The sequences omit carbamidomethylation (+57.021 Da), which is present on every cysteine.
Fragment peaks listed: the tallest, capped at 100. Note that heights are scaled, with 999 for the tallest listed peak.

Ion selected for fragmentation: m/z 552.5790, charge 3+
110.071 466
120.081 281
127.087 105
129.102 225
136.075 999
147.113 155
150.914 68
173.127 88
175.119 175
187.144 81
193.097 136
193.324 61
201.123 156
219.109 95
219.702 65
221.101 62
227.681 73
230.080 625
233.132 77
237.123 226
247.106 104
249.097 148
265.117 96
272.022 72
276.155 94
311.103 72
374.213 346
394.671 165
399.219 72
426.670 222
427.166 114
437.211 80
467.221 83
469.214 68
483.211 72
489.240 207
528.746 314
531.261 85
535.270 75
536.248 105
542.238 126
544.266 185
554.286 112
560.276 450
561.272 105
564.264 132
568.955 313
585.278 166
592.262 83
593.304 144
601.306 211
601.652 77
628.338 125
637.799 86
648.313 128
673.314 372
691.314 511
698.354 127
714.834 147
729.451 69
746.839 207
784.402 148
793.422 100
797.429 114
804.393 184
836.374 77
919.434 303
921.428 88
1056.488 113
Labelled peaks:
y1 175.119
y3 374.213
y4 489.240
y5 560.276
y6 691.314
y7 804.393
y8 919.434
y9 1056.488
y9(2+) 528.746
y10(2+) 564.264
y11(2+) 637.799
y12(2+) 673.314
y13(2+) 746.839
b2 311.103
b7(2+) 426.670
b8(2+) 483.211
y13-CH4SO(2+) 714.834
b2-CH4SO 247.106
b5-CH4SO 536.248
int AHDL 437.211
Imm-H 110.071
Imm-F 120.081
Imm-Y 136.075
Best candidate: YM[Oxidation]AFAHDLMADAQR (very high)
Modified residues: oxidation on M2 | Elemental formula: C71H106N20O22S2 | Intensity explained: 50% | Protein's organism: Homo sapiens

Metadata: Biological source: Homo sapiens. The sample: material: colon biopsy tissue; clinical group: severe ulcerative colitis; treatment: none (no infliximab history). For digestion, trypsin was used. Acquisition details: instrument Orbitrap Exploris 480, fragmentation HCD.